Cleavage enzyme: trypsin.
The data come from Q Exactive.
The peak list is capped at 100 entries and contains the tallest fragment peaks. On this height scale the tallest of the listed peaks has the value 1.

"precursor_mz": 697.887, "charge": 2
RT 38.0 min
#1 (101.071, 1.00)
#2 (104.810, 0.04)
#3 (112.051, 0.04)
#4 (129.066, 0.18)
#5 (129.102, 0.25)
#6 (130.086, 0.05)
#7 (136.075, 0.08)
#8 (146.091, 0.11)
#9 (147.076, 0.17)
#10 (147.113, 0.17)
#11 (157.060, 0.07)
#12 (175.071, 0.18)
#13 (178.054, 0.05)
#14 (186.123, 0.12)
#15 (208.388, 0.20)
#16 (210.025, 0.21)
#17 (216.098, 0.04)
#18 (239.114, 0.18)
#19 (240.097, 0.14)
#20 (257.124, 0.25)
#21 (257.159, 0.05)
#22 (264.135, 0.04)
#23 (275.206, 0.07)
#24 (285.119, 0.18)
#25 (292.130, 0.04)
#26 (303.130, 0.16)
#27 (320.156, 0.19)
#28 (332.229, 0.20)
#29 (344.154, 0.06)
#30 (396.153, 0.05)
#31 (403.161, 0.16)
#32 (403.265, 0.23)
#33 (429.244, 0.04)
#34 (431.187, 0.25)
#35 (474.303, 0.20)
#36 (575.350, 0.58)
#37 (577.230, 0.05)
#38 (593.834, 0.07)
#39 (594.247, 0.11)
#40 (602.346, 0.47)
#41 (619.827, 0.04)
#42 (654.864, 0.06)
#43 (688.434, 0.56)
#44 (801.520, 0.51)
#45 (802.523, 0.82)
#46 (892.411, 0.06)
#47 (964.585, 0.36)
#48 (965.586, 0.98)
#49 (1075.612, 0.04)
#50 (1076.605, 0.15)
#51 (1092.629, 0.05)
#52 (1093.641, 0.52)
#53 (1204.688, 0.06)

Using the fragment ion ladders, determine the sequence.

The precursor ion (m/z 697.887, charge 2+) has a neutral mass of 1393.759 Da.

y ions: C-terminus first, starting mass water plus a proton (19.018):
y1 147.113: +128.095 = K
y2 275.206: +128.093 = K
y3 332.229: +57.023 = G
y4 403.265: +71.036 = A
y5 474.303: +71.038 = A
y6 575.350: +101.047 = T
y7 688.434: +113.084 = L/I
y8 801.520: +113.086 = L/I
y9 964.585: +163.065 = Y
y10 1092.629: +128.044 = Q
Final y -> MH+: 302.14 = an open gap

In the b series, reading runs from the N-terminus and begins at a proton (1.007):
b2 175.071: +174.064 = possibly S + S
b3 303.130: +128.059 = Q
b4 431.187: +128.057 = Q
b5 594.247: +163.060 = Y

What the steps support is <174.064>QQYLLTAAGKK; they leave the rest open. Mass does not tell L from I, so L stands for either.

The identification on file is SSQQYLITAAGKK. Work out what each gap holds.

- SS: calculated 174.064, observed 174.064
The whole peptide comes to 1393.757 Da, against 1393.759 measured.

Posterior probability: 0.99
Assigned peaks: [(101.071, "Imm-Q"), (129.066, "internal AG"), (129.102, "y1-H2O"), (130.086, "y1-NH3"), (136.075, "Imm-Y"), (147.076, "a2"), (147.113, "y1"), (157.060, "b2-H2O"), (175.071, "b2"), (186.123, "internal GK"), (216.098, "internal SQ"), (257.124, "internal QQ"), (257.159, "internal AGK"), (264.135, "internal QY-CO"), (275.206, "y2"), (285.119, "b3-H2O"), (292.130, "internal QY"), (303.130, "b3"), (332.229, "y3"), (344.154, "internal SQQ"), (403.265, "y4"), (431.187, "b4"), (474.303, "y5"), (575.350, "y6"), (577.230, "b5-NH3"), (594.247, "b5"), (602.346, "y11-NH3++"), (688.434, "y7"), (801.520, "y8"), (964.585, "y9"), (1075.612, "y10-NH3"), (1092.629, "y10")]